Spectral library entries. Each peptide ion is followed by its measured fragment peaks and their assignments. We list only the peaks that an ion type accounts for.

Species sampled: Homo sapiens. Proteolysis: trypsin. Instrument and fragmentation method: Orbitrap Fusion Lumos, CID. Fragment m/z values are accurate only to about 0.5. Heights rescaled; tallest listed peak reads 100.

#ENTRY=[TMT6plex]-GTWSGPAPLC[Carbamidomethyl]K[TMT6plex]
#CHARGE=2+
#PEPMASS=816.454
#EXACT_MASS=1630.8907
746.53 ... 100 [y4]
971.68 ... 65 [y7]
886.58 ... 60 [b7]
1058.70 ... 54 [y8]
807.58 ... 50 [precursor-H2O++]
914.67 ... 48 [y6]
661.43 ... 46 [b4]
718.43 ... 41 [b5]
574.38 ... 30 [b3]
858.49 ... 28 [a7]
536.36 ... 26 [y2]
376.33 ... 24 [y1]
1244.76 ... 20 [y9]
1256.67 ... 18 [b10]
1096.72 ... 18 [b9]
388.28 ... 17 [b2]
546.40 ... 15 [a3]
633.45 ... 11 [a4]
1345.76 ... 8 [y10]
643.47 ... 7 [b4-H2O]
1068.74 ... 7 [a9]
700.48 ... 7 [b5-H2O]
360.26 ... 5 [a2]
$$$$
Confidence in the match: 99%

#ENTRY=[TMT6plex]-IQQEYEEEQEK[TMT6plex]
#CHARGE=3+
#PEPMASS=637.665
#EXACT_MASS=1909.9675
376.32 ... 100 [y1]
505.38 ... 75 [y2]
575.62 ... 44 [b7++]
511.07 ... 39 [b6++ or y6++]
891.59 ... 35 [b5 or y5]
616.42 ... 31 [y3-NH3]
1020.59 ... 29 [y6 or b6]
728.48 ... 28 [b4]
377.34 ... 25 [y1 iso1]
506.36 ... 24 [y2 iso1]
446.57 ... 22 [y5++ or b5++]
768.35 ... 21 [b10++]
1149.63 ... 16 [b7]
617.41 ... 15 [y3-NH3 iso1]
615.45 ... 13 [y3-H2O]
762.49 ... 8 [y4]
317.38 ... 8 [y3++]
599.42 ... 8 [b3]
471.40 ... 7 [b2]
381.88 ... 7 [y4++]
1278.68 ... 7 [b8]
633.51 ... 5 [y3]
487.41 ... 5 [y2-H2O]
745.45 ... 5 [y4-NH3]
763.43 ... 5 [y4 iso1]
566.45 ... 4 [b7-H2O++]
$$$$
Confidence in the match: 99%